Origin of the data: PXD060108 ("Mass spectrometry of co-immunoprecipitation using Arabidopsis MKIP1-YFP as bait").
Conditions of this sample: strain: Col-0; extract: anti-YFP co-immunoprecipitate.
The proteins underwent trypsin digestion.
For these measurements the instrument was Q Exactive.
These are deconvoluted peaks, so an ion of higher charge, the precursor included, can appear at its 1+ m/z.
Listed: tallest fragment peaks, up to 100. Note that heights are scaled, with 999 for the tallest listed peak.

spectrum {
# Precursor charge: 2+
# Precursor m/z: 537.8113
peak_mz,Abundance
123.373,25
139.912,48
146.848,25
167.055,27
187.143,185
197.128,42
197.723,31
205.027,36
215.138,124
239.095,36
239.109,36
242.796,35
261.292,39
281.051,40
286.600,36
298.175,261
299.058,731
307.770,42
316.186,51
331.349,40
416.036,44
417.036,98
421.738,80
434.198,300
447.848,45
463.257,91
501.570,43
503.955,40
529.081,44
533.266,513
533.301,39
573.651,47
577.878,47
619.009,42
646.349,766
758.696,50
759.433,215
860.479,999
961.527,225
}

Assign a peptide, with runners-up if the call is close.
ITTILVSGDR 99%

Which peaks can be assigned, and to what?
* 187.143 = a2
* 197.128 = b2-H2O
* 215.138 = b2
* 298.175 = b3-H2O
* 316.186 = b3
* 421.738 = y8-H2O(2+)
* 434.198 = y4
* 533.266 = y5
* 646.349 = y6
* 759.433 = y7
* 860.479 = y8
* 961.527 = y9

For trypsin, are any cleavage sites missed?
No.

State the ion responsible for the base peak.
For m/z 860.479, the assignment is y8: the last 8 residues (TILVSGDR), charge 1+.

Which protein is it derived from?
Probable disease resistance protein At5g45510 (At5g45510, Q8VZC7), residues 606 to 615; the same sequence is also encoded elsewhere (other genes: 1).